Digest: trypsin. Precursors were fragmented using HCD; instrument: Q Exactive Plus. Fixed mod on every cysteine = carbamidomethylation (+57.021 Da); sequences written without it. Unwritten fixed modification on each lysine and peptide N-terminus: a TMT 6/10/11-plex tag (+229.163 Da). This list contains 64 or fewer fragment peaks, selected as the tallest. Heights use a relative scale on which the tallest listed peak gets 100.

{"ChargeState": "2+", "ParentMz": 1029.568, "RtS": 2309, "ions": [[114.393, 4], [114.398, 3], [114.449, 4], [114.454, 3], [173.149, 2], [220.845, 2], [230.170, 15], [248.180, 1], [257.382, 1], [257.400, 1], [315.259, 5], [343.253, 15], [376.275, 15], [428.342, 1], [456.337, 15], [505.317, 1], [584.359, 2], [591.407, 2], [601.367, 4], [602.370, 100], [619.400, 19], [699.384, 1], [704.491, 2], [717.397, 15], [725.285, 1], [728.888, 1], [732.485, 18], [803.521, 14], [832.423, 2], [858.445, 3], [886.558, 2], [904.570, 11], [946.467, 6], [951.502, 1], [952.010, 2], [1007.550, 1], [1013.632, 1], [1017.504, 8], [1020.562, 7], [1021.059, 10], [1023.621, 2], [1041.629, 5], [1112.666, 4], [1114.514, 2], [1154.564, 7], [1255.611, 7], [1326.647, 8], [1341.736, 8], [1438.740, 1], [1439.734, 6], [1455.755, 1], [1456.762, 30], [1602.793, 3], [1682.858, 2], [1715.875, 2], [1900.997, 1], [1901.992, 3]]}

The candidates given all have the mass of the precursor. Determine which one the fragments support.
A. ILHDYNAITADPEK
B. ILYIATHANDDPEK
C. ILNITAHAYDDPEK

The answer is B. b and y ions matched: 13 for A, 26 for B and 14 for C.

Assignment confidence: very high, 99%
Annotation: 602.37 y3, 1456.76 b11, 619.40 b3, 732.49 b4, 230.17 tag ion, 376.28 y1, 717.40 y4, 456.34 b2, 343.25 b1, 803.52 b5, 904.57 b6, 1021.06 precursor-17^2, 1326.65 y10, 1341.74 b10, 1017.50 y7, 1154.56 y8, 1255.61 y9, 1020.56 precursor-18^2, 946.47 y6, 1439.73 y11, 1041.63 b7, 315.26 a1, 1112.67 b8, 1602.79 y12, 858.45 y13^2, 832.42 y5, 1715.88 y13, 1023.62 b7-18, 704.49 a4, 1682.86 b13, 886.56 b6-18, 591.41 a3, 584.36 y3-18, 728.89 b11^2, 428.34 a2, 505.32 y2, 1013.63 a7, 1438.74 b11-18, 699.38 y4-18